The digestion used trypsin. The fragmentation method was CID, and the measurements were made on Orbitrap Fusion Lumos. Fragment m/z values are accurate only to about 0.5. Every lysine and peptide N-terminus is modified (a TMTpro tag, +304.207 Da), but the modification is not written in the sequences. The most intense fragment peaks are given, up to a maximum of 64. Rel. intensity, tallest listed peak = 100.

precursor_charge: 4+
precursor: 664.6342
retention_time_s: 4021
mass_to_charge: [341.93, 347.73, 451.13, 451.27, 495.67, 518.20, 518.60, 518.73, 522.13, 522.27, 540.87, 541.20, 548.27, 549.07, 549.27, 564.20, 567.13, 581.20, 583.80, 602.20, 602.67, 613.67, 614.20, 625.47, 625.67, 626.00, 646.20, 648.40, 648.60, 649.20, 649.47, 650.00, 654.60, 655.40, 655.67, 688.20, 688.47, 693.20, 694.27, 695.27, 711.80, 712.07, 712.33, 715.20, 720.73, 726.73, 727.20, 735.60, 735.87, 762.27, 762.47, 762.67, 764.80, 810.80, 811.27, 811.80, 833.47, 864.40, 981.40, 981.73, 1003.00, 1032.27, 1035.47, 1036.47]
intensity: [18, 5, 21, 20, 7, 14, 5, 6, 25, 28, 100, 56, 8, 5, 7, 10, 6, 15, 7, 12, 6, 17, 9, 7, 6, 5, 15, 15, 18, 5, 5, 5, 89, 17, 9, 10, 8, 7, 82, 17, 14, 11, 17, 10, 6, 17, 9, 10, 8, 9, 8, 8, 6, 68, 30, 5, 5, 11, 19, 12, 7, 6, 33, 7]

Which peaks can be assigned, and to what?
y1	451.13
y6++	495.67
y2	522.27
y12+++	540.87
y7++ or b2-NH3	564.20
b2	581.20
y8++	613.67
y15+++	654.60
b3	694.27
b3 isotope	695.27
b10++	715.20
y10++	726.73
y11++	762.47
b11++	764.80
y12++	810.80
b12++	833.47
y15++	981.40
b6	1035.47
b6 isotope	1036.47

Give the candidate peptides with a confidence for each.
YILPDEPAIIVHPNWAAK [very strong]